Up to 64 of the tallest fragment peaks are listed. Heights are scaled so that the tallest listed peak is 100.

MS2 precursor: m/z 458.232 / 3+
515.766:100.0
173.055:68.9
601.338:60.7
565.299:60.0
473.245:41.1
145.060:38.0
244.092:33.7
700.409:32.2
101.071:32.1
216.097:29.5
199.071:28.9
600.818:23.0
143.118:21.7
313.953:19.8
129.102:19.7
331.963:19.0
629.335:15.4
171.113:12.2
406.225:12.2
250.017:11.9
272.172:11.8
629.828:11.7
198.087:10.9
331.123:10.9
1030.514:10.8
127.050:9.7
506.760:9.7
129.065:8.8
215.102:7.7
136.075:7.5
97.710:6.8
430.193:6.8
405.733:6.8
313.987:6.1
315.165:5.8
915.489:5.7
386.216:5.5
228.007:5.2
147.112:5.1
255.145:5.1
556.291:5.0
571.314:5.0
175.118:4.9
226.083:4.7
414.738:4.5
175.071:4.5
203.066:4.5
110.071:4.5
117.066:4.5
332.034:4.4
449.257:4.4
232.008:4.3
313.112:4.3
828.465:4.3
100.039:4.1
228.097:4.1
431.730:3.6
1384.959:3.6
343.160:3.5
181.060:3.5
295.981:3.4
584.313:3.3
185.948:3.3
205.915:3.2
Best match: N[Deamidated]GAVDSQVKSNPR, high
Modifications: deamidation on N1
Molecular formula: C55H93N19O22
Matched intensity: 77%
Bond coverage: 12 of 12
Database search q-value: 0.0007
Neutral mass: 1371.674 Da
Stretches of unproven order: none
Identified fragments:
ion	m/z
y(9)^2+	515.766
b(2)	173.055
y(5)	601.338
y(10)^2+	565.299
y(4)	473.245
a(2)	145.060
b(3)	244.092
y(6)	700.409
immonium Q	101.071
a(3)	216.097
y(11)^2+	600.818
internal-AV-28	143.118
y(12)^2+	629.335
internal-AV	171.113
y(7)-17^2+	406.225
y(2)	272.172
internal-DSQ	331.123
y(9)	1030.514
y(9)-18^2+	506.760
internal-GA	129.065
internal-VD	215.102
internal-VDSQ	430.193
y(7)-18^2+	405.733
a(4)	315.165
y(8)	915.489
y(3)	386.216
y(2)-17	255.145
y(10)-18^2+	556.291
y(1)	175.118
b(3)-18	226.083
y(7)^2+	414.738
internal-DS-28	175.071
internal-DS	203.066
internal-DSQ-18	313.112
y(7)	828.465
b(4)	343.160
y(5)-17	584.313

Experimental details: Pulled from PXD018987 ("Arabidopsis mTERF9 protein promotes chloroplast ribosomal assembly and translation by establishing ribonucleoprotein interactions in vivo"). This one is from Arabidopsis thaliana. Enzyme used for proteolysis: trypsin. The instrument was Q Exactive.